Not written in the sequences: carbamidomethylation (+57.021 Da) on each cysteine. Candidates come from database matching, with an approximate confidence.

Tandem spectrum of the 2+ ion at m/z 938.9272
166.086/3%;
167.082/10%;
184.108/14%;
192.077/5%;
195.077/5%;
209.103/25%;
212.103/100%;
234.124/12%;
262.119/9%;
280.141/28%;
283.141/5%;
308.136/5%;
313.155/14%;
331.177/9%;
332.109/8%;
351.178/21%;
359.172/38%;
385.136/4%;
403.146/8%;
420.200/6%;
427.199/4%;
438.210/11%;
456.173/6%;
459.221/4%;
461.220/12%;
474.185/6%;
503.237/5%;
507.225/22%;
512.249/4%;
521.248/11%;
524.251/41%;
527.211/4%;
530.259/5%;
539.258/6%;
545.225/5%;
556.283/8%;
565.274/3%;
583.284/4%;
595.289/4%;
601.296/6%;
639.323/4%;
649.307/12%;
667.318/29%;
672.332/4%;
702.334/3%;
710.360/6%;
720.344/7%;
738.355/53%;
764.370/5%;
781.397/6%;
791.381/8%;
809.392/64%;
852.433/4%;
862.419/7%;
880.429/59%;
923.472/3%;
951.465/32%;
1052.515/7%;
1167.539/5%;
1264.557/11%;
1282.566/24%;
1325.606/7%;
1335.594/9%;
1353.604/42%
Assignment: AHAASTQAAAATDDAPNFF (0.99)
Elemental formula: C81H117N23O29; Calculated monoisotopic mass: 1875.8388 Da; Precursor error: +0.6 ppm; Bonds covered: 17 of 18; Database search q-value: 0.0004; From protein: ATP synthase F(0) complex subunit B2, mitochondrial (asb-2, Q19126); Protein positions: 23-41; Taxon: Caenorhabditis elegans; Residues the ladder does not order: A1-H2
Assigned peaks:
y1	166.086
PN-CO internal	184.108
b2	209.103
PN internal	212.103
NF-CO internal	234.124
NF internal	262.119
b3	280.141
APN internal	283.141
y2	313.155
TDD internal	332.109
b4	351.178
PNF internal	359.172
ATDD internal	403.146
b5-H2O	420.200
y3	427.199
b5	438.210
y4-NH3	507.225
b6-H2O	521.248
y4	524.251
b6	539.258
y5	595.289
a7	639.323
b7-H2O	649.307
b7	667.318
a8	710.360
b8-H2O	720.344
b8	738.355
a9	781.397
b9-H2O	791.381
b9	809.392
a10	852.433
b10-H2O	862.419
b10	880.429
a11	923.472
b11	951.465
b12	1052.515
b13	1167.539
b14-H2O	1264.557
b14	1282.566
a15	1325.606
b15-H2O	1335.594
b15	1353.604

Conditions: The sample derives from Caenorhabditis elegans. The sample: strain: syp-4::ha(ie29); gfp::cosa-1(meIs8); genotype: HA-tagged SYP-4, GFP-tagged COSA-1; material: meiotic nuclei from germline; time: young adult (48 hours after L1); medium: peptone-enriched nematode growth medium with E. coli OP50; treatment: bait: anti-HA antibody (SYP-4::HA); extract: anti-HA immunoprecipitation, in-gel digestion. Cleaved with chymotrypsin.